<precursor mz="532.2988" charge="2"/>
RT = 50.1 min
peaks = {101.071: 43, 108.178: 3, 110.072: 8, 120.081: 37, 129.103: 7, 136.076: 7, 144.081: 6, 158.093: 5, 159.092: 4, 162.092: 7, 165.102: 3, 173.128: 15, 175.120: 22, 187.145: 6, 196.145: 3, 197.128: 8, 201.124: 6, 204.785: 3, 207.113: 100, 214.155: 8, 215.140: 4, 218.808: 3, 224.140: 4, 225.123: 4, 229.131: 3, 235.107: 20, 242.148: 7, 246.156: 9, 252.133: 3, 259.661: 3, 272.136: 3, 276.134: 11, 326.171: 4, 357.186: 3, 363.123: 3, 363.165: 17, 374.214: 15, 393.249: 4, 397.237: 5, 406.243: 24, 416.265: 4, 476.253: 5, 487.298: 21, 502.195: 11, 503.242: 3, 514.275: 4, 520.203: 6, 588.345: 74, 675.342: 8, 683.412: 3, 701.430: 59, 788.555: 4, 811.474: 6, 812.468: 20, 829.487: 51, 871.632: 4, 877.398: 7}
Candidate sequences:
  SFQLTLQAR, firm
Molecular formula: C47H78N14O14; Theoretical neutral mass: 1062.5822 Da; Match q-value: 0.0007; Order taken from the database: S1-F2
Peak labels:
  207.113 a2
  588.345 y5
  701.430 y6
  829.487 y7
  101.071 Q immonium
  120.081 F immonium
  406.243 y7-H2O++
  175.120 y1
  487.298 y4
  235.107 b2
  812.468 y7-NH3
  363.165 b3
  374.214 y3
  276.134 internal FQ
  246.156 y2
  214.155 internal QL-CO
  197.128 internal LT-H2O
  242.148 internal QL
  811.474 y7-H2O
  187.145 internal LT-CO
  476.253 b4
  158.093 y1-NH3
  215.140 internal LT
  683.412 y6-H2O
  229.131 y2-NH3
  357.186 y3-NH3

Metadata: The study's record names Mus musculus and Rattus norvegicus. Sample details: genotype: T178B knockdown (shRNA); treatment: affinity purification with anti-PTPRS; method: Q Exactive HF-X, HCD top25. The sample was digested using trypsin.